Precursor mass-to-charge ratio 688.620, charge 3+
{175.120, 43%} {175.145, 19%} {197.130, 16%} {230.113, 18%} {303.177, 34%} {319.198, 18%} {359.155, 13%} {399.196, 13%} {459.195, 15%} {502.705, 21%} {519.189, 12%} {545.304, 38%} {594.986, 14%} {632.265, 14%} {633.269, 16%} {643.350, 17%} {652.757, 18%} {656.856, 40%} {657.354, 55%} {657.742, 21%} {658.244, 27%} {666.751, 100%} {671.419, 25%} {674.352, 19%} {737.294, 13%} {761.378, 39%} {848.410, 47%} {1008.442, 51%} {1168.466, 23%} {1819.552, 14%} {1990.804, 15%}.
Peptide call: IC(+57.02)TQEYTC(+57.02)C(+57.02)SSEIEQR
Estimated confidence: 99%
Alternative assignments: none found
Mods: carbamidomethylation on C2, carbamidomethylation on C8 and carbamidomethylation on C9
Bond coverage: 9 of 15
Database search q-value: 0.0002
From protein: Glypican-2 isoform X1 (GPC2, A0A8U0TFR8)
Residues: 61-76
Neutral mass: 2062.838 Da
Order not shown by the fragments: I1-E5, Y6-T7, I13-E14
Interpreted peaks:
- y1, 175.120
- y2, 303.177
- int(TQE), 359.155
- int(C(+57.02)TQE), 519.189
- y4, 545.304
- b5, 632.265
- y5, 674.352
- y6, 761.378
- y7, 848.410
- y8, 1008.442
- y9, 1168.466

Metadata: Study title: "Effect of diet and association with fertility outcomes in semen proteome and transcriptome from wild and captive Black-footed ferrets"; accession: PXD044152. Source species: Mustela nigripes. Semen from wild and captive black-footed ferrets kept on different diets (wild prairie dog diet, control horsemeat diet, vitamin E supplemented diet, carcass diet) was profiled by proteomics and transcriptomics to explore links between diet, captivity and fertility. For proteomics, semen from animals of the same diet group was pooled because protein amounts were small. Cleavage enzyme: trypsin.